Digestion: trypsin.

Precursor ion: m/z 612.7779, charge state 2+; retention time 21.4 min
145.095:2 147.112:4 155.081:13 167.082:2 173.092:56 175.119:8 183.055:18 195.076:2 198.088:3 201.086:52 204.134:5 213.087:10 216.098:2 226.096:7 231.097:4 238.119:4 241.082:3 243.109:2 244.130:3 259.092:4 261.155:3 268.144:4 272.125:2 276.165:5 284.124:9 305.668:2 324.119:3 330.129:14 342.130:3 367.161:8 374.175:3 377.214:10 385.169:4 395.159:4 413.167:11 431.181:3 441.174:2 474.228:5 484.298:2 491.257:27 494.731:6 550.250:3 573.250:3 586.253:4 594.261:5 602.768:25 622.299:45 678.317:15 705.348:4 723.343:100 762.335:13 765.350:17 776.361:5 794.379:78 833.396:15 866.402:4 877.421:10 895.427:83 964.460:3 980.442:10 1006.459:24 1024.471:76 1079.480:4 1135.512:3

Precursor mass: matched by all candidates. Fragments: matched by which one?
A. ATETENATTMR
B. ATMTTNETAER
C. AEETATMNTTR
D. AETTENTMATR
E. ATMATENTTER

Selected: C, AEETATMNTTR. Matched fragment ions of the b and y series: 2 for A, 2 for B, 12 for C, 4 for D and 2 for E.

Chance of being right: 99%
Fragment matches: 175.119: y1+, 276.165: y2+, 377.214: y3+, 491.257: y4+, 622.299: y5+, 723.343: y6+, 794.379: y7+, 895.427: y8+, 1024.471: y9+, 201.086: b2+, 330.129: b3+, 431.181: b4+, 474.228: y4-NH3+, 877.421: y8-H2O+, 1006.459: y9-H2O+, 1135.512: y10-H2O+, 413.167: b4-H2O+, 173.092: a2+, 198.088: int. NT-H2O, 213.087: int. ET-H2O, 216.098: int. NT, 231.097: int. ET, 241.082: int. EE-H2O, 259.092: int. EE